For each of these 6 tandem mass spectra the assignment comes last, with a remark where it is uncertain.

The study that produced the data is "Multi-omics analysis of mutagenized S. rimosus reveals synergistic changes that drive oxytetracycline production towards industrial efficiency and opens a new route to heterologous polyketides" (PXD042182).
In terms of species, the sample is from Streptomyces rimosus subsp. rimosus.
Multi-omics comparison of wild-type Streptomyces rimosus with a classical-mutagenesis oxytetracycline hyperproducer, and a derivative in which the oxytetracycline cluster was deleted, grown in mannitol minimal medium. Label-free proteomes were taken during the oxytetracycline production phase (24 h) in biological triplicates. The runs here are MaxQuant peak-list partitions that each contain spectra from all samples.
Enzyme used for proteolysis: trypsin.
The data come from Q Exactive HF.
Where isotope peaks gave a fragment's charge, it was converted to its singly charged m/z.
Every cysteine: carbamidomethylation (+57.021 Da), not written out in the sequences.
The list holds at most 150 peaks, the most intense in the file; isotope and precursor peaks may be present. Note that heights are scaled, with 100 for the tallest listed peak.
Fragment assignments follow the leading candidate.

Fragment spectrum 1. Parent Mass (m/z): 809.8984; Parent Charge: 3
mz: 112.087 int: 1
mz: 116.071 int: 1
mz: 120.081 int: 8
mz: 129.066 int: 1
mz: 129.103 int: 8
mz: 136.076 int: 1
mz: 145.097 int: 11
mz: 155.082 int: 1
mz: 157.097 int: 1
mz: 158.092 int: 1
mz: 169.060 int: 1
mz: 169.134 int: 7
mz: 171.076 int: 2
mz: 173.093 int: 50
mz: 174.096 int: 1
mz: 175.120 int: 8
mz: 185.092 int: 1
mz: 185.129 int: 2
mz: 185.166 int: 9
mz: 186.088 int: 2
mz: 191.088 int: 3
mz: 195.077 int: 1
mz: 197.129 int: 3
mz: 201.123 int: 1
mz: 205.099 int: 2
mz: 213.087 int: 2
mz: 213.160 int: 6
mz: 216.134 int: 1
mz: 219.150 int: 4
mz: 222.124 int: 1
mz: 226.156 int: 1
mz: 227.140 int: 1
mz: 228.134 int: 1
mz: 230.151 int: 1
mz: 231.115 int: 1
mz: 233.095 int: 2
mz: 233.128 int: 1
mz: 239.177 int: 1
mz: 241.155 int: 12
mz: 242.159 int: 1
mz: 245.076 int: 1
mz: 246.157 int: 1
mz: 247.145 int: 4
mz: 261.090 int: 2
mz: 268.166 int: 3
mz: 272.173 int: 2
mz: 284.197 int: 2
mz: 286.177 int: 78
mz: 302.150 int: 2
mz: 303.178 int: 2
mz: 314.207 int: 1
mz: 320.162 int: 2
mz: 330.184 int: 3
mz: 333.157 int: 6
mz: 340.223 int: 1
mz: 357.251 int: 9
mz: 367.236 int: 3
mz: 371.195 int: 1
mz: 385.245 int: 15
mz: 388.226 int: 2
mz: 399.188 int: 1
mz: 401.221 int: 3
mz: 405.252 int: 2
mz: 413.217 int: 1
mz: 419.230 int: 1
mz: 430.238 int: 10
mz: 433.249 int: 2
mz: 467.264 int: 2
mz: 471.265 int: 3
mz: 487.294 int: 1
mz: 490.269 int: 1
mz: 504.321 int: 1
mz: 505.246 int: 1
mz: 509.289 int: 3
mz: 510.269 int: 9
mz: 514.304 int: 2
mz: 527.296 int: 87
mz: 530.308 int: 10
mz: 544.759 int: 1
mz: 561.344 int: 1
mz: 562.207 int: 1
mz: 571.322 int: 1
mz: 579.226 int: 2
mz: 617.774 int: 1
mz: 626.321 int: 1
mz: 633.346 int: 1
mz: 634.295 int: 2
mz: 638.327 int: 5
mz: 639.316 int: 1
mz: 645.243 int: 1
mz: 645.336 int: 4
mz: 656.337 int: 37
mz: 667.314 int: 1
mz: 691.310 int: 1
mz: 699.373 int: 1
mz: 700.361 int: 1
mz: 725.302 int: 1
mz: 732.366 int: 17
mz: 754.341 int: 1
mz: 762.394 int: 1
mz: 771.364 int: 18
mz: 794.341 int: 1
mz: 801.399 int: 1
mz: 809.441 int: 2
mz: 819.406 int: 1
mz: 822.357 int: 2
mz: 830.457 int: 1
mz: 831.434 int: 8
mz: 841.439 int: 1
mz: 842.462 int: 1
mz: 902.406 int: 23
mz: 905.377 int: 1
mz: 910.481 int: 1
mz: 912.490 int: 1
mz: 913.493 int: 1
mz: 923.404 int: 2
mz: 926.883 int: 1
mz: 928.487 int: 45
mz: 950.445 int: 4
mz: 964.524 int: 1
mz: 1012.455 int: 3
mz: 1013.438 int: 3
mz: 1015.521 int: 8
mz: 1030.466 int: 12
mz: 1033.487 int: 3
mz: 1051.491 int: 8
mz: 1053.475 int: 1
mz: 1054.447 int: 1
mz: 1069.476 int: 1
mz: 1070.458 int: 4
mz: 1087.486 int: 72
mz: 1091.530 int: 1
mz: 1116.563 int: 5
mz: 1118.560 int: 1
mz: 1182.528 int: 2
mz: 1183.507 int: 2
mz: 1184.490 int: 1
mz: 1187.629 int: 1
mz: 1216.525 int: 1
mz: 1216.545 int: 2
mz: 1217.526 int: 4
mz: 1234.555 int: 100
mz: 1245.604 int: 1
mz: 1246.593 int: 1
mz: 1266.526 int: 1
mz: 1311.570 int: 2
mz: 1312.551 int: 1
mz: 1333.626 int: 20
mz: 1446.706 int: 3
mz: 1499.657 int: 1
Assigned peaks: nothing assigned
Best hit: not identified

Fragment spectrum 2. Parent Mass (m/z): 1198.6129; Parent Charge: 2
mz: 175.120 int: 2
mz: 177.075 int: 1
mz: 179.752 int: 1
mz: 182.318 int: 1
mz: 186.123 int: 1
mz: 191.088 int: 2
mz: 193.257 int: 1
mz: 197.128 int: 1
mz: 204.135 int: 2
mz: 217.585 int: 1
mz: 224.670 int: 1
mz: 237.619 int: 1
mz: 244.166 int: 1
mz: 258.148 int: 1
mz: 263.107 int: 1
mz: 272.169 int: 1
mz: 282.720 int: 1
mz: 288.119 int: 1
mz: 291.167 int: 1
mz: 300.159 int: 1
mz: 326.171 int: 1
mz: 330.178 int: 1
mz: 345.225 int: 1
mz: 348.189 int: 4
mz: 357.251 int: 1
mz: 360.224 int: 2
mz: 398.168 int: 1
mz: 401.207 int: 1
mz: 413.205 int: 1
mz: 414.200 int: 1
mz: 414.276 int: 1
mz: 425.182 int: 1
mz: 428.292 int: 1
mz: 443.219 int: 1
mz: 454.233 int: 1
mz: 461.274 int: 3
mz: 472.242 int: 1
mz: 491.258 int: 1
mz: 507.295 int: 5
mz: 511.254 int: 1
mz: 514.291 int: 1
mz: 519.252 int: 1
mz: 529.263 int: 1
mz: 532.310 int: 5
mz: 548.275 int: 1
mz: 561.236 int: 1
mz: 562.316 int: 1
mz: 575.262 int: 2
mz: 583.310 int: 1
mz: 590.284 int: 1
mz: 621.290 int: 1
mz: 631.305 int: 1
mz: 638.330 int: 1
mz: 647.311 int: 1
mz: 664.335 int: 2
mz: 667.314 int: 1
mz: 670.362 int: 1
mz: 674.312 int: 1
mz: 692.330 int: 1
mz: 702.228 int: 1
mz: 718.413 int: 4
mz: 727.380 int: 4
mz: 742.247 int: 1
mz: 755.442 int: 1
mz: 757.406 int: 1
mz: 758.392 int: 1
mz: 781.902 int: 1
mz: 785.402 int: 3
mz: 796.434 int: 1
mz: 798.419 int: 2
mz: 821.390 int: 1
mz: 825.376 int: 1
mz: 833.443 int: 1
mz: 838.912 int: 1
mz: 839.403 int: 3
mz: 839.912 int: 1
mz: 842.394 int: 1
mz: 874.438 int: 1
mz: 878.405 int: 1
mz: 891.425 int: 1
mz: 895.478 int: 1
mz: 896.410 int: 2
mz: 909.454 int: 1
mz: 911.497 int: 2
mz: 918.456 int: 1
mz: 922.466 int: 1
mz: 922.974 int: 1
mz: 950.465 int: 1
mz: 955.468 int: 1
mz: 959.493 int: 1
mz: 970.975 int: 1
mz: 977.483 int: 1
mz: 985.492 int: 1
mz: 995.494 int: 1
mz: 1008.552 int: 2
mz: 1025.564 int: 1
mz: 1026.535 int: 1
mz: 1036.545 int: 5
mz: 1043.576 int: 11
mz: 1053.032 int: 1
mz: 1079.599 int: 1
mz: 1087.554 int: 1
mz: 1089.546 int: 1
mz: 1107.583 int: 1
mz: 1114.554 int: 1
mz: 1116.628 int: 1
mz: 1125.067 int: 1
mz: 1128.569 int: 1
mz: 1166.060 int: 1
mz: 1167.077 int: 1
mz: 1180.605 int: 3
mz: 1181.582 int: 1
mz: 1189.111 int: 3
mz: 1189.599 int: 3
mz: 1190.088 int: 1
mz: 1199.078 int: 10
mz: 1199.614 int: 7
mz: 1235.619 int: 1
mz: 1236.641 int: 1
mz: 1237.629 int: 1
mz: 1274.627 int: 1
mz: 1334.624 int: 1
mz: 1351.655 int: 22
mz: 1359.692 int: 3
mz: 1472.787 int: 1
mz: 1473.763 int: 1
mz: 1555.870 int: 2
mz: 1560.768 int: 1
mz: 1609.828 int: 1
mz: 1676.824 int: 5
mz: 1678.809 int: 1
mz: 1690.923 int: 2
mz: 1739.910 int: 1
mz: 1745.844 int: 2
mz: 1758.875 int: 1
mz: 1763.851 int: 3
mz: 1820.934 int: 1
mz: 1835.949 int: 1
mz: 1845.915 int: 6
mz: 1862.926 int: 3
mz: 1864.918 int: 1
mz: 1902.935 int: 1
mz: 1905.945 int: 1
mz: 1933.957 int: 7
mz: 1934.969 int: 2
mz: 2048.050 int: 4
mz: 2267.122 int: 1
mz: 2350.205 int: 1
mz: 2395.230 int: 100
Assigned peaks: nothing assigned
Best hit: unknown

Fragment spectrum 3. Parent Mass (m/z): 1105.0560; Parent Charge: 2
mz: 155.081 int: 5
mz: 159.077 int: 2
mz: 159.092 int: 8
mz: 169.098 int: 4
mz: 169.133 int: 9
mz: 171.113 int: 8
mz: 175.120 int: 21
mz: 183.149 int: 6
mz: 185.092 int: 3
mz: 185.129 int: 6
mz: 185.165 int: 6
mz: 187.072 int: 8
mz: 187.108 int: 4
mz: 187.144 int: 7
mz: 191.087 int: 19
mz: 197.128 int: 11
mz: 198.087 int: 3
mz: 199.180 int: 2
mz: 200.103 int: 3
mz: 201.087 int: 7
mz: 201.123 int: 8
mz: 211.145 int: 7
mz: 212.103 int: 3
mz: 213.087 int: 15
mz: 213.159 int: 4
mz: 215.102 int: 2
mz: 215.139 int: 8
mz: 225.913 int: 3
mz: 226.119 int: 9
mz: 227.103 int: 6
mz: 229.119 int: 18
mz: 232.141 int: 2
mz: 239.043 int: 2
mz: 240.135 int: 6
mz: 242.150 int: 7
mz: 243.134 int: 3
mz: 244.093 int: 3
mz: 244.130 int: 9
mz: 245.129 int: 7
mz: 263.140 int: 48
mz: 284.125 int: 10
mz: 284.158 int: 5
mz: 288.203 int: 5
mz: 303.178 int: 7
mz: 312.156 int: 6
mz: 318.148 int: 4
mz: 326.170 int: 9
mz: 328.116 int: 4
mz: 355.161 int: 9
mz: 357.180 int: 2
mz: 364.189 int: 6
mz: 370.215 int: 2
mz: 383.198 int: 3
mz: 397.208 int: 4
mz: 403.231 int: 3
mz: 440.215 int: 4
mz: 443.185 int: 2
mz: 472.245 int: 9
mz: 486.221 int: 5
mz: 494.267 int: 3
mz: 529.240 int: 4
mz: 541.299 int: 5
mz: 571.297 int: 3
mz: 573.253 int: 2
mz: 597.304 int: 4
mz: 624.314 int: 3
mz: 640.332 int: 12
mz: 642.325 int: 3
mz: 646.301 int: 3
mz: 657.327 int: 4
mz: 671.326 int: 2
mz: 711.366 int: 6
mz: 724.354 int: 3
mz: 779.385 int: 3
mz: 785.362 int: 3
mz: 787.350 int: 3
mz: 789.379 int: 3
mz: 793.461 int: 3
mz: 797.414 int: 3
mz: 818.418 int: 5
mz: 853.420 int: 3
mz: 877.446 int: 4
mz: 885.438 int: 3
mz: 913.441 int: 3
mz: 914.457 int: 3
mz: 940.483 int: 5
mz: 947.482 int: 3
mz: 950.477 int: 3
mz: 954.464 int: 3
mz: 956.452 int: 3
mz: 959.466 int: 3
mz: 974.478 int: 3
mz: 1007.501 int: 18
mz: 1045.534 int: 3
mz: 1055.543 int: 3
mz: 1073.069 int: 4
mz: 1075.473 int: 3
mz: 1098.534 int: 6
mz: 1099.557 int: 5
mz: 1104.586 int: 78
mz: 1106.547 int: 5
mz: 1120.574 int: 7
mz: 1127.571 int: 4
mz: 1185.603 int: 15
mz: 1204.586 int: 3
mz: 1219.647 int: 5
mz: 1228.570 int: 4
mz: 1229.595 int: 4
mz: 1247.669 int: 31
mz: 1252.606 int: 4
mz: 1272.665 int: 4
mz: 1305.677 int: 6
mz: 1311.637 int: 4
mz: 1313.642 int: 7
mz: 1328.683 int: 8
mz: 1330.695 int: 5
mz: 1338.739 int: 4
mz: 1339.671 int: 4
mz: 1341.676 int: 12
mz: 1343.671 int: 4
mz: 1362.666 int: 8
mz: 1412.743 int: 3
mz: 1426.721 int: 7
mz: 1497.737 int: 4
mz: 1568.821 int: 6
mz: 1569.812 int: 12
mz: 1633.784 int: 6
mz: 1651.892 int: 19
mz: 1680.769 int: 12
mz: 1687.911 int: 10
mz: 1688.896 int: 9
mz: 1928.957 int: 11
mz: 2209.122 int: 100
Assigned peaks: nothing assigned
Best hit: none found

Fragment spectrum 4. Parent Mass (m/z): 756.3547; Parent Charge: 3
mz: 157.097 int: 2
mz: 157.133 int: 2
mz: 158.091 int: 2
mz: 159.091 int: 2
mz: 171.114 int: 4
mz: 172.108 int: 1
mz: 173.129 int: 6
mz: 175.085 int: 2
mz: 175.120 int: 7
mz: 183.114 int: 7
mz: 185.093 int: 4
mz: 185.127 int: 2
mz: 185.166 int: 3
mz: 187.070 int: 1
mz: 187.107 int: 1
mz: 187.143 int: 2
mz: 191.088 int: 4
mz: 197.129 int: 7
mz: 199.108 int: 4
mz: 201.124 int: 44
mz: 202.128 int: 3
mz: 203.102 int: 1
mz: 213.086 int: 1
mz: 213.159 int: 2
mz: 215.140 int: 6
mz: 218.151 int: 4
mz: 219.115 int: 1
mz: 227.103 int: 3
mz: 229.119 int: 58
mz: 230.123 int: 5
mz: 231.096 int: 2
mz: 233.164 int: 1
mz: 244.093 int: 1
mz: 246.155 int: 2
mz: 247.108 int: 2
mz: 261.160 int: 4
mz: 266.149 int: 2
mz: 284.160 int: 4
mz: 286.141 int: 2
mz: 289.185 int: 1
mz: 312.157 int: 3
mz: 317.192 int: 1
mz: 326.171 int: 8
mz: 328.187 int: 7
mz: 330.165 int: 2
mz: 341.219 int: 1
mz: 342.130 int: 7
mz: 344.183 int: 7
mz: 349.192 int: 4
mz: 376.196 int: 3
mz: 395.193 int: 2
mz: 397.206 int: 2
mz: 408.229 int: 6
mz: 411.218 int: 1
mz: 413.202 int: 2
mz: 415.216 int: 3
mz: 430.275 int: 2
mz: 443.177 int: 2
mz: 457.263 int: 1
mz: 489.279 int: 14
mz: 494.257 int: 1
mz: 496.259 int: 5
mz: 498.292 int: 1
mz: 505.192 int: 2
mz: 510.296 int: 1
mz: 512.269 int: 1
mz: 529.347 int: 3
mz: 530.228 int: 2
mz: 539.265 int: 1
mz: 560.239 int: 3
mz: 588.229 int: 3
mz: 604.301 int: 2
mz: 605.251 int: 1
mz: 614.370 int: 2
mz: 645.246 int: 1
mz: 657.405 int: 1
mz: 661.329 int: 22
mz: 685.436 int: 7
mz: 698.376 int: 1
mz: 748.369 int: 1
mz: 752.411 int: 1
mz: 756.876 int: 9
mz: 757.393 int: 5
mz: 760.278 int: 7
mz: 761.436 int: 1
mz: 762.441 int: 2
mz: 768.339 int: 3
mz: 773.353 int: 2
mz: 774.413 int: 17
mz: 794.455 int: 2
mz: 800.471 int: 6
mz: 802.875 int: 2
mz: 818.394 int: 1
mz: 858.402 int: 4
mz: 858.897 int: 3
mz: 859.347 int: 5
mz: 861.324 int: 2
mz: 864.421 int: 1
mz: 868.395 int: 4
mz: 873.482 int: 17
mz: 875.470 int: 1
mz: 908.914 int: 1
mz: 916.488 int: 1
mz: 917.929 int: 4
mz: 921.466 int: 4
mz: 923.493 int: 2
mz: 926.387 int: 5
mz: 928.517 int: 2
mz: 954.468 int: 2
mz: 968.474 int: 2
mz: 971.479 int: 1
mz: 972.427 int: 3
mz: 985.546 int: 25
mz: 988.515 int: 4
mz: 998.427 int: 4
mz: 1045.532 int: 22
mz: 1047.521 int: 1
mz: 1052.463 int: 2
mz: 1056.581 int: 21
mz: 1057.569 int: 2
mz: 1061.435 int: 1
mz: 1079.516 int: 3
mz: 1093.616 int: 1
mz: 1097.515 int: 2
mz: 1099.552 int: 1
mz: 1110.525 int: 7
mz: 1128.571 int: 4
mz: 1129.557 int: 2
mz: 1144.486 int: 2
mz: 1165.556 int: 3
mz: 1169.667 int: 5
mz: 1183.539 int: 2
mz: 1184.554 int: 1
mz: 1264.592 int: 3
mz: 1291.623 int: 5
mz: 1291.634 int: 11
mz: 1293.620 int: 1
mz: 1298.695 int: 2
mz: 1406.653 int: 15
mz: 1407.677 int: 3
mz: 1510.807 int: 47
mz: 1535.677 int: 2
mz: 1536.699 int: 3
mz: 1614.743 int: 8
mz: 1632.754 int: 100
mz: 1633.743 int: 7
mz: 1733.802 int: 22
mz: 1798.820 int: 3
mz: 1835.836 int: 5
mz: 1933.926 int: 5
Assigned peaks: nothing assigned
Best hit: no peptide assigned

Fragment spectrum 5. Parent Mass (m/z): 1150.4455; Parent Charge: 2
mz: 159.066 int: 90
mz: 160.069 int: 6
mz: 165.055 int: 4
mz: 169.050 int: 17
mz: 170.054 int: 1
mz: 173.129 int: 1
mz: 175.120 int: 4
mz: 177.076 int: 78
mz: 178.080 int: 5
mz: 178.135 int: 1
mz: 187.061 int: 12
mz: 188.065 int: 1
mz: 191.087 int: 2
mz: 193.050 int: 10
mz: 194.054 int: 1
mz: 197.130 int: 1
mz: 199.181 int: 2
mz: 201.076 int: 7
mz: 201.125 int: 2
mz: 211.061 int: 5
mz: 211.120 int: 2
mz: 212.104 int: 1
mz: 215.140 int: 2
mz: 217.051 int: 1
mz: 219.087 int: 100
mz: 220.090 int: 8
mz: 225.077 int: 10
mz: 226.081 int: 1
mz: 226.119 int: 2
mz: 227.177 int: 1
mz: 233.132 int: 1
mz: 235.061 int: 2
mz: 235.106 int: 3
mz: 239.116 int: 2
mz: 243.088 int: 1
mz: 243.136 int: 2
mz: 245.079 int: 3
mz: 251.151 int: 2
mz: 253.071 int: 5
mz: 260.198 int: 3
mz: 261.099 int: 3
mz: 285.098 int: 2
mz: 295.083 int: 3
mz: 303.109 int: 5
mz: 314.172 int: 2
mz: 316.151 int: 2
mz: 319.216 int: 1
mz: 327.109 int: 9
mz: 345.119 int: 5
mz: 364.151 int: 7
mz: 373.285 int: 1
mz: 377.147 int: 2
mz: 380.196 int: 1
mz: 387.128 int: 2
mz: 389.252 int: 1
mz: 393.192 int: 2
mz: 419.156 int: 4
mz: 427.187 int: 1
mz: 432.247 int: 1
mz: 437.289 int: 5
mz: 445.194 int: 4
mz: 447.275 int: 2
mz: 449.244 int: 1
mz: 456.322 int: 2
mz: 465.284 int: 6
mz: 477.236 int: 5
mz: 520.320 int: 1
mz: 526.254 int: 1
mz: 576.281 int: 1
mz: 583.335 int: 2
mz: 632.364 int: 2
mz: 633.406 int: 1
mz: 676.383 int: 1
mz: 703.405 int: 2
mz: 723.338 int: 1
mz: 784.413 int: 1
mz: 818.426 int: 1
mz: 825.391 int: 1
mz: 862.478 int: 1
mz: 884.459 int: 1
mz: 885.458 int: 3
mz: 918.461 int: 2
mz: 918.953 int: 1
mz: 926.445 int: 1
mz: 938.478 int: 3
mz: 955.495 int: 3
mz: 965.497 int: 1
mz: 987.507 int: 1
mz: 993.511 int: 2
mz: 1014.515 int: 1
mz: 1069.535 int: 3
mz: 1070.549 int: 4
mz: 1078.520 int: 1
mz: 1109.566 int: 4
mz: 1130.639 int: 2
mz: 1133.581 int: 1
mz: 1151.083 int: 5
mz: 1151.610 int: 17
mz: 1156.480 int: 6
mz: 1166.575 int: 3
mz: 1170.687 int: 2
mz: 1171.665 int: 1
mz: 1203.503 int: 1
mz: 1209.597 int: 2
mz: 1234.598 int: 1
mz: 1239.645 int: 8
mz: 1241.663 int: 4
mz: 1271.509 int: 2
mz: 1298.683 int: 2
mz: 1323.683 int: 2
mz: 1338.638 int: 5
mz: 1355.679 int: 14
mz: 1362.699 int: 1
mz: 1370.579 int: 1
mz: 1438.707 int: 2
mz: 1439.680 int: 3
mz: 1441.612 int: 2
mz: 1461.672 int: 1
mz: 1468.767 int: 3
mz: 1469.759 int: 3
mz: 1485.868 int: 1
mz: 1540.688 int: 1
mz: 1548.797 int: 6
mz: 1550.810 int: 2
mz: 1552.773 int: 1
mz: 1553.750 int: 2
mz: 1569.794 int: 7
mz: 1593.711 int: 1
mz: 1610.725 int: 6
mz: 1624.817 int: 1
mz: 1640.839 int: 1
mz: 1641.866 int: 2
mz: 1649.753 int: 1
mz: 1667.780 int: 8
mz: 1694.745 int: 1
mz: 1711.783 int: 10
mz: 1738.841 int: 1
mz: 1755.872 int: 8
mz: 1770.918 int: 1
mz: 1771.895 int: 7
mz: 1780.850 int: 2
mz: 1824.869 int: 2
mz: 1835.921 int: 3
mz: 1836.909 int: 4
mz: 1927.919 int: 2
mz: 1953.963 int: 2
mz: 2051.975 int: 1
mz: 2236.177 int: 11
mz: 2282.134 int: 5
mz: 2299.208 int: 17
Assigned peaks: nothing assigned
Best hit: no peptide assigned

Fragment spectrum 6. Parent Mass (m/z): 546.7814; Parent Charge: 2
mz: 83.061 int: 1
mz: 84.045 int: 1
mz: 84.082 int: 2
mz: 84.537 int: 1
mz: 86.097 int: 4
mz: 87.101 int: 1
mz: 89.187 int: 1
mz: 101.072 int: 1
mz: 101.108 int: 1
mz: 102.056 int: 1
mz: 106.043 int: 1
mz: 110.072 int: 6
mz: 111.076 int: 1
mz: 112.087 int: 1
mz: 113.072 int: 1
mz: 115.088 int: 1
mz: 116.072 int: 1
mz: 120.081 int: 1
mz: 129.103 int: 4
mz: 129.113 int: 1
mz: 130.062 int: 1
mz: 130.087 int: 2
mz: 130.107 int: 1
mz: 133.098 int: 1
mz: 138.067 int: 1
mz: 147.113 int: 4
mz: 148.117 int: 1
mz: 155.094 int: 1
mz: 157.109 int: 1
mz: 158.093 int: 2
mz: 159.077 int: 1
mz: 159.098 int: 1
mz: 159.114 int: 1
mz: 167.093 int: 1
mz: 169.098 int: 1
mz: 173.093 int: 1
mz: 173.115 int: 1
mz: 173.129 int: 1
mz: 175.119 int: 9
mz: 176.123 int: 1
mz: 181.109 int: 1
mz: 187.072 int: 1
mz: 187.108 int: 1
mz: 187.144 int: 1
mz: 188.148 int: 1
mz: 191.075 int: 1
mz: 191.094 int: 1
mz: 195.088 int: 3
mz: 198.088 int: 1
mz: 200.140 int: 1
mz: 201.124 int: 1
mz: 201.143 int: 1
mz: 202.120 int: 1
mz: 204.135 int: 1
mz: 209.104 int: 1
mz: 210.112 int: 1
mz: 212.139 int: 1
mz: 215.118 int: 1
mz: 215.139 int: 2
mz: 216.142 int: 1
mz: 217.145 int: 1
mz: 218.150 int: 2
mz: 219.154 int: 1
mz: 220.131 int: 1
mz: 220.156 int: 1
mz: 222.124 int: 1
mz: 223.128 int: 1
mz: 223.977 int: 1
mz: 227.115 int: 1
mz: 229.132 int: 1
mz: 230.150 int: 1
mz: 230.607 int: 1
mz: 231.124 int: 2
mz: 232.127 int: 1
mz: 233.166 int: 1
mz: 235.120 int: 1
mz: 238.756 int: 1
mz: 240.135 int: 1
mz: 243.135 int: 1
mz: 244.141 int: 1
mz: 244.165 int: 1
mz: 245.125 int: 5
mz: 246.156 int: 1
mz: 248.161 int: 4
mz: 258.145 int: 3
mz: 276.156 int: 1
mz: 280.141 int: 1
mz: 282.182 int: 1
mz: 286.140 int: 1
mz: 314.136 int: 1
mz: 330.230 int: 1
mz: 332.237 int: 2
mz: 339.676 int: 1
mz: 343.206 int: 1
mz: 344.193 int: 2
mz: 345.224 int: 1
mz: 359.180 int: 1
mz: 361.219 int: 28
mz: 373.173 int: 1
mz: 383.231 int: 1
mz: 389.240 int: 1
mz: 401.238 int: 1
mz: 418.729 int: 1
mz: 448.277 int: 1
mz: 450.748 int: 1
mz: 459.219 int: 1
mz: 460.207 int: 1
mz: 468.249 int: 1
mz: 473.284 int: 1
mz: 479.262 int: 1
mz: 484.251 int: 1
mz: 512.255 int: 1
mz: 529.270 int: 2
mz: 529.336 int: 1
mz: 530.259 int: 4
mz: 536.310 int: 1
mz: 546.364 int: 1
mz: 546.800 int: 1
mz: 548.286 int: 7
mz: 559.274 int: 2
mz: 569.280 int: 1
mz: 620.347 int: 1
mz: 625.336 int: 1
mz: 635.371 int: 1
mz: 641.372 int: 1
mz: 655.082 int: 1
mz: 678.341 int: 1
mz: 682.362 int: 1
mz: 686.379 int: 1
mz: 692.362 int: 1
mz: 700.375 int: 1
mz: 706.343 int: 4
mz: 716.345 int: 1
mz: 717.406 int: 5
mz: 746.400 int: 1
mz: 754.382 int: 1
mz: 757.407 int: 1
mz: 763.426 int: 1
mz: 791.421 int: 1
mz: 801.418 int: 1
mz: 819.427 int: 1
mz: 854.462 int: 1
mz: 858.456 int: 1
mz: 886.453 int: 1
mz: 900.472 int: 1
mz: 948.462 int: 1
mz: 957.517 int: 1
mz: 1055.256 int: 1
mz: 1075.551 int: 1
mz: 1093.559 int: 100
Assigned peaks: nothing assigned
Best hit: unassigned